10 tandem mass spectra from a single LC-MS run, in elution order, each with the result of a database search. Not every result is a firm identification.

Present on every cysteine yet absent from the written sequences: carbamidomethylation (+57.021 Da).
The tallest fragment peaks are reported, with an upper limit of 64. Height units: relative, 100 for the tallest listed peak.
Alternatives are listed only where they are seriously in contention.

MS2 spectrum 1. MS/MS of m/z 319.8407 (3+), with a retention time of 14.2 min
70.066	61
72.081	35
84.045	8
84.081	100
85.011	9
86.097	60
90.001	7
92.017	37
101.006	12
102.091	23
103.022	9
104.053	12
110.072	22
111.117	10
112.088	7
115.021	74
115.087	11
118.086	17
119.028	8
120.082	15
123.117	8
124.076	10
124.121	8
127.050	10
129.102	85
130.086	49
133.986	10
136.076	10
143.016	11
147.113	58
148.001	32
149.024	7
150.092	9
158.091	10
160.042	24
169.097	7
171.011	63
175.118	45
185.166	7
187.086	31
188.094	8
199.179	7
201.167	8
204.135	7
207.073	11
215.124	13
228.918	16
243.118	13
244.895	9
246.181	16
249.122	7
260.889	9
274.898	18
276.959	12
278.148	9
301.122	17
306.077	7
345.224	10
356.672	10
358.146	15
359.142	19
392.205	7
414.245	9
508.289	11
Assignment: unidentified

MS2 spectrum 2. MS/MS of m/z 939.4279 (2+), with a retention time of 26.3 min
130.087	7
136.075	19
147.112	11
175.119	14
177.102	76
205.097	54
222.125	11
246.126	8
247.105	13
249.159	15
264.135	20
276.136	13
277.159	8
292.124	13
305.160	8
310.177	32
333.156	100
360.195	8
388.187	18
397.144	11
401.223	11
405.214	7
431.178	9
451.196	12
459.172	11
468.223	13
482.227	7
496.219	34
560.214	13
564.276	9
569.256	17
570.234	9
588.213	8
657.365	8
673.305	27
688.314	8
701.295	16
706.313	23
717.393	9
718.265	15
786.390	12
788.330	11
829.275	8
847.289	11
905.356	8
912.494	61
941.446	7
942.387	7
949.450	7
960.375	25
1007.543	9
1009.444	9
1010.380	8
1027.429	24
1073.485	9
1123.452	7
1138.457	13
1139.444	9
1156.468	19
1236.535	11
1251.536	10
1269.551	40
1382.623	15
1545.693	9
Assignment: GFQYILESD[Dehydrated]HHSGDYK 65%; GFQYILES[Dehydrated]DHHSGDYK 25%
Positional isomers that this scan does not fully resolve.
Protein: Beta-crystallin A4 (Cryba4, Q9JJV0)
Taxon: Mus musculus
Fragment matches under the best match: [(130.087, "y1-NH3"), (136.075, "immonium Y"), (147.112, "y1"), (177.102, "a2"), (205.097, "b2"), (276.136, "internal-FQ"), (305.160, "a3"), (310.177, "y2"), (333.156, "b3"), (397.144, "internal-HSGD"), (405.214, "internal-QYI"), (459.172, "internal-SD[Dehydrated]HH"), (468.223, "a4"), (482.227, "y4"), (496.219, "b4"), (569.256, "y5"), (688.314, "y6-H2O"), (706.313, "y6"), (1027.429, "y9"), (1138.457, "y10-H2O"), (1139.444, "y10-NH3"), (1156.468, "y10"), (1251.536, "y11-H2O"), (1269.551, "y11"), (1382.623, "y12"), (1545.693, "y13")]

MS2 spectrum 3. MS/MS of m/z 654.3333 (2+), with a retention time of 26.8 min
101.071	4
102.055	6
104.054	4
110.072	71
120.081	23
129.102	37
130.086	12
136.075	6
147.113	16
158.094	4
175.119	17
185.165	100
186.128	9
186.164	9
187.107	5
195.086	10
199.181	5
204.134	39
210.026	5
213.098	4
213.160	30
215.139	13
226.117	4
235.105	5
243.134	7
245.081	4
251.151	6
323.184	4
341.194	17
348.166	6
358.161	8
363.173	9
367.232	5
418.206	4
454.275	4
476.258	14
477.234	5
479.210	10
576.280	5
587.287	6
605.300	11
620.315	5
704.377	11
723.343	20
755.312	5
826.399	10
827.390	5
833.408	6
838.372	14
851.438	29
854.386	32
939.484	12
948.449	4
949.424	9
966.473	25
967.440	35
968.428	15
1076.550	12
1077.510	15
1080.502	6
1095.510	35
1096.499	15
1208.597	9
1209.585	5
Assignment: VLEDFVEIHGK plus a sodium ion in place of a proton (+21.982 Da), site not determined 90%
Protein: Alpha-crystallin A chain (Cryaa, P24622)
Taxon: Mus musculus
Fragment matches: [(102.055, "immonium E"), (110.072, "immonium H"), (120.081, "immonium F"), (129.102, "y1-H2O"), (130.086, "y1-NH3"), (147.113, "y1"), (185.165, "a2"), (187.107, "y2-NH3"), (195.086, "internal-HG"), (204.134, "y2"), (213.160, "b2"), (215.139, "internal-LE-CO"), (243.134, "internal-LE"), (251.151, "internal-IH"), (323.184, "y3-H2O"), (341.194, "y3"), (358.161, "internal-LED"), (454.275, "y4"), (587.287, "y5-H2O"), (605.300, "y5"), (704.377, "y6"), (826.399, "a7"), (851.438, "y7"), (854.386, "b7"), (948.449, "y8-H2O"), (949.424, "y8-NH3"), (966.473, "y8"), (1077.510, "y9-H2O"), (1095.510, "y9"), (1208.597, "y10")]

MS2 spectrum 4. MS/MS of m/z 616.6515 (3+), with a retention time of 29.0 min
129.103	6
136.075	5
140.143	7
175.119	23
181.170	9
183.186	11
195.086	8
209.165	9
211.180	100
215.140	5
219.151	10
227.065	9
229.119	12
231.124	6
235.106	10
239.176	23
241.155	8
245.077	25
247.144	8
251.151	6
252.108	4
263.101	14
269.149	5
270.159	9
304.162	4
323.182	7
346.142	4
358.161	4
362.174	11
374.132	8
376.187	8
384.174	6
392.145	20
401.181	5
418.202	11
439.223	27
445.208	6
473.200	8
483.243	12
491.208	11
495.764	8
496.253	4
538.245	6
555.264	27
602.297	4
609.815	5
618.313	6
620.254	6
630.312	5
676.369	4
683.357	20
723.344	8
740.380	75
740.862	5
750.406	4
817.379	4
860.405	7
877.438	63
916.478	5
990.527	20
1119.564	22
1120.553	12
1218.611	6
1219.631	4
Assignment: [Delta:H(2)C(2)]-VLEDFVEIHGKHNER 85%; anything else 15%
Precursor mass error: +0.0 ppm
Explained intensity: 79%
Bond coverage: 13 of 14
Protein: Alpha-crystallin A chain (Cryaa, P24622)
Taxon: Mus musculus
Fragment matches: [(175.119, "y1"), (195.086, "internal-HG"), (211.180, "a2"), (219.151, "internal-FV-CO"), (227.065, "internal-ED-H2O"), (229.119, "internal-VE"), (235.106, "internal-DF-CO"), (239.176, "b2"), (245.077, "internal-ED"), (247.144, "internal-FV"), (251.151, "internal-IH"), (252.108, "internal-HN"), (263.101, "internal-DF"), (304.162, "y2"), (323.182, "internal-HGK"), (358.161, "internal-LED"), (362.174, "y6-NH3++"), (374.132, "internal-EDF-H2O"), (376.187, "internal-FVE"), (392.145, "internal-EDF"), (401.181, "y3-NH3"), (418.202, "y3"), (439.223, "y7++"), (483.243, "b4"), (495.764, "y8++"), (538.245, "y4-NH3"), (555.264, "y4"), (609.815, "y10++"), (630.312, "b5"), (683.357, "y5"), (723.344, "y6-NH3"), (740.380, "y6"), (740.862, "y12++"), (860.405, "y7-NH3"), (877.438, "y7"), (990.527, "y8"), (1119.564, "y9")]

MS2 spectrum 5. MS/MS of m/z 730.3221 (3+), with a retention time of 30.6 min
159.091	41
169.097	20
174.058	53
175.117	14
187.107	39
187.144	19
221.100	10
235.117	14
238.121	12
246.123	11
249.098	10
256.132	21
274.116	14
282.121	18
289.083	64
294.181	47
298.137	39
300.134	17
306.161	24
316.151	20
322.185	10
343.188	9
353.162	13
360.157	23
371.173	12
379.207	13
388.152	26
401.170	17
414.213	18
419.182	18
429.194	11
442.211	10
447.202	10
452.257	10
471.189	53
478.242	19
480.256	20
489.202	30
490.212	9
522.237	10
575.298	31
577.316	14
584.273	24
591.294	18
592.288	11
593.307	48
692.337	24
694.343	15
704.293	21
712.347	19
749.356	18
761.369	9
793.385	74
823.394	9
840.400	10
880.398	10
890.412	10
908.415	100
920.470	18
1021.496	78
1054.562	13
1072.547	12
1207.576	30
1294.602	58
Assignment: RGDYPDYQQWMGFSD[Dehydrated]SVR 25%; RGDYPDYQQWMGFSDS[Dehydrated]VR 10%; RGDYPDYQQWMGFS[Dehydrated]DSVR 5%; anything else 60%
Positional isomers that this scan does not fully resolve.
Fragment matches under the best match: [(159.091, "immonium W"), (175.117, "y1"), (489.202, "b8-H2O++"), (692.337, "y6"), (704.293, "b6"), (749.356, "y7"), (880.398, "y8")]

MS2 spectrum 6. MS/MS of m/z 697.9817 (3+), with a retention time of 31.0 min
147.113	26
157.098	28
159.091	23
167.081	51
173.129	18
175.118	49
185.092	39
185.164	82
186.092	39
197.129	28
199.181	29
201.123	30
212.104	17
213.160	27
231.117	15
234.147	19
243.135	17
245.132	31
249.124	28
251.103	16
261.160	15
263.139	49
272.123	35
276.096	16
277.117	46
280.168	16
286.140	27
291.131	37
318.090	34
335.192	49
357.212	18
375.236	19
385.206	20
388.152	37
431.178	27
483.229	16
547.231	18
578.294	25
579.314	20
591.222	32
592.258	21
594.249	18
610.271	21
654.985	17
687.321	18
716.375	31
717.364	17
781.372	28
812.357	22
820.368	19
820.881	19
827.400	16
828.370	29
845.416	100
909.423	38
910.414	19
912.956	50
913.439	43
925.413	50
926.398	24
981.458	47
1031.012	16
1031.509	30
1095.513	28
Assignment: FELSDDYPSLPSM[Dioxidation]GWTSK 35%; anything else 65%
Fragment matches: [(147.113, "y1"), (159.091, "immonium W"), (234.147, "y2"), (249.124, "a2"), (277.117, "b2"), (335.192, "y3"), (578.294, "y5"), (592.258, "b5"), (828.370, "y7"), (925.413, "y8")]

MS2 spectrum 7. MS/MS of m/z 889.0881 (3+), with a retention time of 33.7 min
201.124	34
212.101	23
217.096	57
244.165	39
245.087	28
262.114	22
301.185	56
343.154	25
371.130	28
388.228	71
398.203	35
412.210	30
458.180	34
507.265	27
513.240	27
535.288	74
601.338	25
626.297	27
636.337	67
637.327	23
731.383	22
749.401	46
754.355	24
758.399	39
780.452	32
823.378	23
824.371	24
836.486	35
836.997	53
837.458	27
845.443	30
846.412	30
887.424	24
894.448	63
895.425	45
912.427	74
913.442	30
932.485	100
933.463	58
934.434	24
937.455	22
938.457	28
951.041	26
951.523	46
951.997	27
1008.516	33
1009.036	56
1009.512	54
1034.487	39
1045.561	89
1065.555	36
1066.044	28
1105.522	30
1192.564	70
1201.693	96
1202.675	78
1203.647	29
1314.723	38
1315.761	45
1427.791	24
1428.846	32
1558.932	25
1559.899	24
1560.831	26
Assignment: LPSN[Ammonia-loss]VDQSALSCSLSADGMLTFSGPK 20%; LPSNVDQ[Ammonia-loss]SALSCSLSADGMLTFSGPK 15%; anything else 65%
Positional isomers that this scan does not fully resolve.
Fragment matches under the best match: [(244.165, "y2"), (301.185, "y3"), (535.288, "y5"), (636.337, "y6"), (824.371, "b8"), (895.425, "b9"), (912.427, "y18-H2O++"), (1008.516, "b10"), (1034.487, "y10-H2O"), (1105.522, "y11-H2O"), (1192.564, "y12-H2O")]

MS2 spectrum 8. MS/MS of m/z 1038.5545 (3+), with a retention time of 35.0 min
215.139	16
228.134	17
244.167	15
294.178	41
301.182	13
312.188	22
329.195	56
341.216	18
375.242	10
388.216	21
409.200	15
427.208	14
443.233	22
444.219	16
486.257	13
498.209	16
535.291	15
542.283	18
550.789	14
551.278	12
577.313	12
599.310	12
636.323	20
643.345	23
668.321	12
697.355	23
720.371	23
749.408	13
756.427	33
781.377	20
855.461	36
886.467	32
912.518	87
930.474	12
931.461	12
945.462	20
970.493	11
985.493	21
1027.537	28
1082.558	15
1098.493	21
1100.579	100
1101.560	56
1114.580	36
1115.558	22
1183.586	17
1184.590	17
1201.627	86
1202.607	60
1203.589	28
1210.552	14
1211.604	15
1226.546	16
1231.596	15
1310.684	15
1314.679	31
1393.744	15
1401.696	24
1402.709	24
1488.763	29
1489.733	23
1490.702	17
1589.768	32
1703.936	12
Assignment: none found

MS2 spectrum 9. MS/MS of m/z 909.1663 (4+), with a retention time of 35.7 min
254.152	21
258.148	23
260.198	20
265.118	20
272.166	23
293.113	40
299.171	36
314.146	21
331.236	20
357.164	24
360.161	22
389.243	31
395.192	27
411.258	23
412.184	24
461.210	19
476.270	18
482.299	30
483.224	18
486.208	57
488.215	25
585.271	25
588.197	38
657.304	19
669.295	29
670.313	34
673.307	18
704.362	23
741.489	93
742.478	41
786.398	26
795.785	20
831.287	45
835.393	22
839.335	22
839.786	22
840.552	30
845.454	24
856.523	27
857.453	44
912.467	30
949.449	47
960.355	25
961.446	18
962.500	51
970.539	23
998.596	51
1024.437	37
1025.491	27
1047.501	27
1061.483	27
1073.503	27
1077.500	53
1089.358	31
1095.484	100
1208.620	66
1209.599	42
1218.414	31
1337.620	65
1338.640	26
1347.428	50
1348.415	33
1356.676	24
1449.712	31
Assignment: M[Oxidation]VD[Dehydrated]EDQDEEEEKDSILGQLQNLQNMDLDTIK 15%; M[Oxidation]VDED[Dehydrated]QDEEEEKDSILGQLQNLQNMDLDTIK 15%; M[Oxidation]VDE[Dehydrated]DQDEEEEKDSILGQLQNLQNMDLDTIK 5%; anything else 65%
Positional isomers that this scan does not fully resolve.
Fragment matches under the best match: [(260.198, "y2"), (476.270, "y4"), (588.197, "b5"), (795.785, "b13++"), (831.287, "b7"), (949.449, "y8"), (1089.358, "b9"), (1208.620, "y21++"), (1218.414, "b10"), (1347.428, "b11")]

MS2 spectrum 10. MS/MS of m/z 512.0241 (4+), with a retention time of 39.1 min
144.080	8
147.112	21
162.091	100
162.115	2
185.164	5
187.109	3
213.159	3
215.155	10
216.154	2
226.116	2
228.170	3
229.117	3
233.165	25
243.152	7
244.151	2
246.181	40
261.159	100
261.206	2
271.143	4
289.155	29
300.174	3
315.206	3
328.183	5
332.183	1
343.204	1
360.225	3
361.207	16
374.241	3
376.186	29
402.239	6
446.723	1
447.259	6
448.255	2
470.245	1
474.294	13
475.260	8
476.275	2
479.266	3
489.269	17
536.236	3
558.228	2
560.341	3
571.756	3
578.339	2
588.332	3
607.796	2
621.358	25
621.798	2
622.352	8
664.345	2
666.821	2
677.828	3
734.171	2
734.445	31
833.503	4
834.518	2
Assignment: none found

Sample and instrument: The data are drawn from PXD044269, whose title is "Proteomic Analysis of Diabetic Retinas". Taxon: Mus musculus. The study asks how diabetes changes the retinal proteome and O-glycoproteome in mice. Retinas from streptozotocin-induced diabetic and vehicle-treated control mice were taken 12 weeks after injection and analysed by global GeLC-MS/MS proteomics, with a separate O-glycan enriched workflow. Peptides were generated by digestion with trypsin. The peptide ions were fragmented by HCD; the mass spectrometer was LTQ Orbitrap Velos.